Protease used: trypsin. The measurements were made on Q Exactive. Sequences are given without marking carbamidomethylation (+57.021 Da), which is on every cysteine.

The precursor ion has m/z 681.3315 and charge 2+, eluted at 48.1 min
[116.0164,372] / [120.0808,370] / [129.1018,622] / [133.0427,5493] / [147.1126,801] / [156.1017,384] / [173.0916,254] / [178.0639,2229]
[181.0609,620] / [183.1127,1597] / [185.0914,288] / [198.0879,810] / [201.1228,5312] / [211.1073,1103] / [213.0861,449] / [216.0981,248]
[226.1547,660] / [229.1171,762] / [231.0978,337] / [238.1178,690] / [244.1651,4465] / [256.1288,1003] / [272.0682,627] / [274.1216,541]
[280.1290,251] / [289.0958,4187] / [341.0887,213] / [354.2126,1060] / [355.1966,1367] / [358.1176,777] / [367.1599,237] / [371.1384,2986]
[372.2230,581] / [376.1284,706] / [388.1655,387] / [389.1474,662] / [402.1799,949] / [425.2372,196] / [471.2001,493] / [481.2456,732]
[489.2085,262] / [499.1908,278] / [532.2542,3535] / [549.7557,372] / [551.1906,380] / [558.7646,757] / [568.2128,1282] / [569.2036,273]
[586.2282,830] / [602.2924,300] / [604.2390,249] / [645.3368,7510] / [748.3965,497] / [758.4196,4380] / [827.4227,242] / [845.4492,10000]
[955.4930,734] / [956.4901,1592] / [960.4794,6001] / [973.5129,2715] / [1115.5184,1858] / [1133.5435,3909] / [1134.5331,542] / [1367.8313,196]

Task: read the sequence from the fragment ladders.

The neutral mass of the precursor (m/z 681.3315, 2+) is 1360.648 Da.

y series | from C-terminus | start H2O + H+ (19.018):
y1 147.1126: +128.0948 = K
y2 244.1651: +97.0525 = P
y3 372.2230: +128.0579 = Q
y4 532.2542: +160.0312 = C(+57.02)
y5 645.3368: +113.0826 = L/I
y6 758.4196: +113.0828 = L/I
y7 845.4492: +87.0296 = S
y8 973.5129: +128.0637 = Q
y9 1133.5435: +160.0306 = C(+57.02)
Subtracting the last y ion from MH+: 228.11 = tentatively D + L/I, or E + V, or M + P, order unknown

b ladder, read from the N-terminal end, beginning with a proton (1.007):
b2 229.1171: +228.1098 = tentatively D + L/I, or E + V, or M + P, order unknown
b3 389.1474: +160.0303 = C(+57.02)
b5 604.2390: +215.0916 = tentatively N + T, or Q + S, order unknown

Putting the steps together: {228.1098}CQSLLCQPK. This is not a full sequence. L = Leu or Ile.

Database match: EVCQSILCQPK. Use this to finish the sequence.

EV weighs 228.111, for the gap of 228.1098.
Peptide mass: 1360.648 Da (calculated).

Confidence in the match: 0.99
Fragment matches:
- 845.4492: y7+
- 645.3368: y5+
- 133.0427: immonium C(cam)
- 201.1228: a2+
- 244.1651: y2+
- 758.4196: y6+
- 289.0958: internal CQ
- 1133.5435: y9+
- 532.2542: y4+
- 371.1384: b3-H2O+
- 973.5129: y8+
- 956.4901: y8-NH3+
- 355.1966: y3-NH3+
- 211.1073: b2-H2O+
- 354.2126: y3-H2O+
- 402.1799: internal LCQ
- 586.2282: b5-H2O+
- 198.0879: internal QS-H2O
- 147.1126: y1+
- 358.1176: internal CQS-H2O
- 229.1171: b2+
- 558.7646: y9-NH3++
- 955.4930: y8-H2O+
- 376.1284: internal CQS
- 389.1474: b3+
- 226.1547: y2-H2O+
- 129.1018: y1-H2O+
- 372.2230: y3+
- 274.1216: internal LC
- 388.1655: internal VCQ
- 499.1908: b4-H2O+
- 489.2085: internal CQSI
- 604.2390: b5+
- 216.0981: internal QS